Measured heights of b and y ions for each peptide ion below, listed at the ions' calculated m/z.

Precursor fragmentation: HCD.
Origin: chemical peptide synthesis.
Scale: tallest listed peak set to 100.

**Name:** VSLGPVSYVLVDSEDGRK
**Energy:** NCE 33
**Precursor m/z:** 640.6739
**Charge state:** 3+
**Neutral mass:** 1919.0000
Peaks
147.1128,2 (y1)
187.1077,47 (b2)
346.1721,6 (y6^2)
357.2133,8 (b4)
360.2354,37 (y3)
403.6856,2 (y7^2)
453.2198,6 (y8^2)
454.2660,6 (b5)
475.2623,15 (y4)
509.7618,10 (y9^2)
559.2960,9 (y10^2)
604.3049,11 (y5)
640.3665,2 (b7)
640.8277,11 (y11^2)
684.3437,46 (y12^2)
691.3369,60 (y6)
733.8779,11 (y13^2)
782.4043,43 (y14^2)
803.4298,6 (b8)
806.3639,83 (y7)
810.9150,71 (y15^2)
867.4570,17 (y16^2)
902.4982,3 (b9)
905.4323,80 (y8)
910.9731,18 (y17^2)
1018.5164,100 (y9)
1117.5848,54 (y10)
1280.6481,25 (y11)
1367.6802,41 (y12)
1466.7485,5 (y13)

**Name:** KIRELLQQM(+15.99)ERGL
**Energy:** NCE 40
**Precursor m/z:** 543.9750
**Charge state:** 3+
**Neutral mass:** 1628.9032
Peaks
132.1019,29 (y1)
189.1234,14 (y2)
242.1863,3 (b2)
264.1686,22 (b4^2)
320.7107,49 (b5^2)
345.2245,52 (y3)
377.2527,51 (b6^2)
398.2874,14 (b3)
441.2820,20 (b7^2)
474.2671,99 (y4)
505.3113,6 (b8^2)
527.3300,43 (b4)
621.3025,72 (y5)
640.4141,100 (b5)
694.8694,11 (y11^2)
749.3610,52 (y6)
753.4981,89 (b6)
877.4196,18 (y7)
881.5567,35 (b7)

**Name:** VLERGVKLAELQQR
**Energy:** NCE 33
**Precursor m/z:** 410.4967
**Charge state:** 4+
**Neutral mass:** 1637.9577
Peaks
175.1190,49 (y1)
213.1598,14 (b2)
216.1217,2 (y3^2)
272.6637,5 (y4^2)
303.1775,89 (y2)
391.7478,2 (b7^2)
431.2361,100 (y3)
433.2615,9 (y11^3)
448.2898,8 (b8^2)
476.2757,20 (y12^3)
483.8084,7 (b9^2)
493.2931,2 (y8^2)
498.3035,4 (b4)
513.9704,34 (y13^3)
544.3202,52 (y4)
548.3297,8 (b10^2)
555.3250,36 (b5)
571.3380,6 (y10^2)
604.8717,2 (b11^2)
649.3886,1 (y11^2)
654.3933,17 (b6)
673.3628,37 (y5)
713.9099,1 (y12^2)
744.3999,48 (y6)
782.4883,9 (b7)
857.4839,8 (y7)
895.5724,2 (b8)

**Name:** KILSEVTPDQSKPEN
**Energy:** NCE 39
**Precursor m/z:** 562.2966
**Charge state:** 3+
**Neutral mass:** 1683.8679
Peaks
133.0608,25 (y1)
242.1863,5 (b2)
262.1034,5 (y2)
355.2704,15 (b3)
359.1561,100 (y3)
386.2342,6 (b7^2)
442.3024,7 (b4)
457.7143,42 (y8^2)
487.2511,22 (y4)
571.3450,55 (b5)
574.2831,27 (y5)
670.4134,47 (b6)
702.3417,16 (y6)
771.4611,15 (b7)
817.3687,33 (y7)
914.4214,22 (y8)
983.5408,2 (b9)

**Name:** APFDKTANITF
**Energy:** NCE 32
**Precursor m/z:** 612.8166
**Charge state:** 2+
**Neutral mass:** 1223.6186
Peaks
166.0863,64 (y1)
169.0972,30 (b2)
267.1339,100 (y2)
316.1656,5 (b3)
423.2112,8 (b8^2)
431.1925,11 (b4)
530.2771,7 (b10^2)
559.2875,13 (b5)
577.2980,6 (y10^2)
660.3351,16 (b6)
731.3723,12 (b7)
794.4407,4 (y7)
845.4152,70 (b8)
909.4677,9 (y8)
958.4993,47 (b9)
1056.5360,18 (y9)
1059.5470,8 (b10)

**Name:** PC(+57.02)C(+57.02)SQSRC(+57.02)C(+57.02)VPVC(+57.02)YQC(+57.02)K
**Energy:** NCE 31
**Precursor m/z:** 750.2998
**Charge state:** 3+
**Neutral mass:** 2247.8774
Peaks
147.1128,13 (y1)
258.0907,41 (b2)
307.1435,42 (y2)
418.1213,8 (b3)
435.2020,11 (y3)
438.6762,6 (b7^2)
477.7122,18 (y7^2)
518.6915,6 (b8^2)
598.2654,15 (y4)
598.7068,45 (b9^2)
648.2410,48 (b10^2)
696.7674,10 (b11^2)
746.3016,8 (b12^2)
758.2960,33 (y5)
765.3276,5 (y11^2)
808.8436,12 (y12^2)
857.3644,11 (y6)
872.8729,10 (y13^2)
876.3451,5 (b7)
916.3890,29 (y14^2)
954.4172,100 (y7)
996.4043,73 (y15^2)
1053.4856,5 (y8)
1076.4196,75 (y16^2)
1196.4064,5 (b9)
1295.4749,24 (b10)
1491.5959,3 (b12)
1616.6801,3 (y12)

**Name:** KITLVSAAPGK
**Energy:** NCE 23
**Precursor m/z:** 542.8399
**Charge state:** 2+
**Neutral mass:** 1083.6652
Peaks
147.1128,3 (y1)
204.1343,2 (y2)
242.1863,18 (b2)
301.1870,55 (y3)
343.2340,4 (b3)
372.2242,8 (y4)
443.2613,4 (y5)
456.3181,8 (b4)
530.2933,29 (y6)
555.3865,16 (b5)
629.3617,20 (y7)
642.4185,3 (b6)
713.4556,3 (b7)
742.4457,15 (y8)
784.4927,42 (b8)
843.4935,100 (y9)
938.5670,4 (b10)
956.5775,50 (y10)

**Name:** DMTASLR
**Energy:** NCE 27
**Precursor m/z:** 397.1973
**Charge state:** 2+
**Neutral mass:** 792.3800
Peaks
175.1190,8 (y1)
247.0747,13 (b2)
274.1635,1 (y5^2)
288.2030,3 (y2)
348.1224,2 (b3)
375.2350,21 (y3)
446.2722,33 (y4)
547.3198,100 (y5)

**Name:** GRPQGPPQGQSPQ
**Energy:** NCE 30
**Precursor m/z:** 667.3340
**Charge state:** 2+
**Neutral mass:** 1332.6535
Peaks
147.0764,13 (y1)
214.1299,13 (b2)
244.1292,100 (y2)
331.1612,27 (y3)
439.2412,6 (b4)
496.2627,6 (b5)
502.2570,3 (b10^2)
545.7731,9 (b11^2)
593.3154,3 (b6)
594.2994,6 (b12^2)
741.3526,2 (y7)
818.4268,9 (b8)
838.4053,5 (y8)
875.4482,4 (b9)
895.4268,3 (y9)
1003.5068,22 (b10)
1090.5388,49 (b11)
1120.5382,7 (y11)

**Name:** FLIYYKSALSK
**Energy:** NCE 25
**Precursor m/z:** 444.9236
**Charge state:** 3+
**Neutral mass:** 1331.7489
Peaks
147.1128,4 (y1)
234.1448,5 (y2)
261.1598,23 (b2)
317.2001,1 (y6^2)
347.2289,2 (y3)
374.2438,2 (b3)
398.7318,7 (y7^2)
418.2660,2 (y4)
480.2635,39 (y8^2)
505.2980,10 (y5)
536.8055,100 (y9^2)
537.3071,54 (b4)
593.3475,30 (y10^2)
633.3930,7 (y6)
796.4564,14 (y7)
959.5197,8 (y8)

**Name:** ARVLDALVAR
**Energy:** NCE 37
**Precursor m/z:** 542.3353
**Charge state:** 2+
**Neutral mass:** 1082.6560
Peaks
175.1190,65 (y1)
228.1455,20 (b2)
246.1561,10 (y2)
345.2245,5 (y3)
458.3085,10 (y4)
529.3456,100 (y5)
555.3250,75 (b5)
626.3621,30 (b6)
644.3726,40 (y6)
739.4461,50 (b7)
757.4567,40 (y7)
838.5145,20 (b8)
856.5251,40 (y8)
909.5516,10 (b9)

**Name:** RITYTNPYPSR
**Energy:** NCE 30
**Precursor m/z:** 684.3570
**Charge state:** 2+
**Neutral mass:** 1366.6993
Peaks
175.1190,53 (y1)
270.1924,5 (b2)
359.2037,28 (y3)
423.7271,6 (b7^2)
534.3035,5 (b4)
619.3198,36 (y5)
635.3511,6 (b5)
733.3628,8 (y6)
749.3940,98 (b6)
834.4105,19 (y7)
997.4738,12 (y8)
1009.5101,100 (b8)
1098.5215,41 (y9)
1193.5950,33 (b10)
1211.6055,72 (y10)

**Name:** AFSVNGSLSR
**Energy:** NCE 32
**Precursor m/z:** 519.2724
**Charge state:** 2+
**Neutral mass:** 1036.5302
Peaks
175.1190,5 (y1)
219.1128,35 (b2)
262.1510,5 (y2)
306.1448,18 (b3)
317.1694,2 (y6^2)
366.7036,1 (y7^2)
375.2350,4 (y3)
462.2671,7 (y4)
483.7538,2 (y9^2)
519.2885,38 (y5)
633.3315,96 (y6)
732.3999,30 (y7)
819.4319,100 (y8)
966.5003,2 (y9)

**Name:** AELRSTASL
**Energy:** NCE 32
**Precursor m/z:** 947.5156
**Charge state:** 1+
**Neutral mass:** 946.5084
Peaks
201.0870,8 (b2)
219.1339,2 (y2)
314.1711,3 (b3)
470.2722,17 (b4)
478.2508,2 (y5)
557.3042,4 (b5)
634.3519,12 (y6)
658.3519,2 (b6)
747.4359,100 (y7)
816.4210,7 (b8)